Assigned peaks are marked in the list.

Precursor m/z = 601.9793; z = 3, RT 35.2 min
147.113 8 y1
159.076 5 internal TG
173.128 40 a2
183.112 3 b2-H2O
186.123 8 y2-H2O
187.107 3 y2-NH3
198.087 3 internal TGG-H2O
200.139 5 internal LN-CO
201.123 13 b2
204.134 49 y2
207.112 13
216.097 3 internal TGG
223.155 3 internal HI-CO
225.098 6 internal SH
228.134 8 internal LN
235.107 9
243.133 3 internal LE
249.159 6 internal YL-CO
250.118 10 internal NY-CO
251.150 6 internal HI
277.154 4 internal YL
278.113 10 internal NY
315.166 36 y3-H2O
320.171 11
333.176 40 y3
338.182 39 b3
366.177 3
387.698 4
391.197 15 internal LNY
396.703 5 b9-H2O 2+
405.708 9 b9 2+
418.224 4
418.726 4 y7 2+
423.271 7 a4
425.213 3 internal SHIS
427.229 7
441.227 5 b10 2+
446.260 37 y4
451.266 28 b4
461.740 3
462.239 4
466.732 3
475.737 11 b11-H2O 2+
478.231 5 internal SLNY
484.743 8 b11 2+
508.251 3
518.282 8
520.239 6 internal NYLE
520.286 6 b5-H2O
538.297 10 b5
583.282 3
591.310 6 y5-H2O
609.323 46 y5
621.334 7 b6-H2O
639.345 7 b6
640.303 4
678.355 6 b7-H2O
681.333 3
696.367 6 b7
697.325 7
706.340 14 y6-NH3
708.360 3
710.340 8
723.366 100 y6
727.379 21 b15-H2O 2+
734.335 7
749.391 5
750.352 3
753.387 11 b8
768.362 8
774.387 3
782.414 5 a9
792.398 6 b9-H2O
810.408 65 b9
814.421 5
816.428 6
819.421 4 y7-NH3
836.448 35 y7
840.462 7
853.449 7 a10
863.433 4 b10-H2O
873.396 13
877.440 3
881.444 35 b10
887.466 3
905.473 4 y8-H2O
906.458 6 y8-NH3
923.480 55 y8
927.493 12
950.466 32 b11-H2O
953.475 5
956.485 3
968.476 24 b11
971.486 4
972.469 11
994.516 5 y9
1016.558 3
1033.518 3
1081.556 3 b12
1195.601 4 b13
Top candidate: ISHISTGGGASLNYLEGK (prob. 0.99)
Modified residues: none
Elemental formula: C78H126N22O27
Calculated mass: 1802.9163 Da
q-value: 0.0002
Neutral mass: 1802.916 Da
Order not fixed by the main ion series: I1-S2

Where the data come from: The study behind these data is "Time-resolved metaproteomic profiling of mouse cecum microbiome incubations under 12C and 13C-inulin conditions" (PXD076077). The protease used was trypsin. Instrument used: Orbitrap Fusion. Fragmentation used: HCD.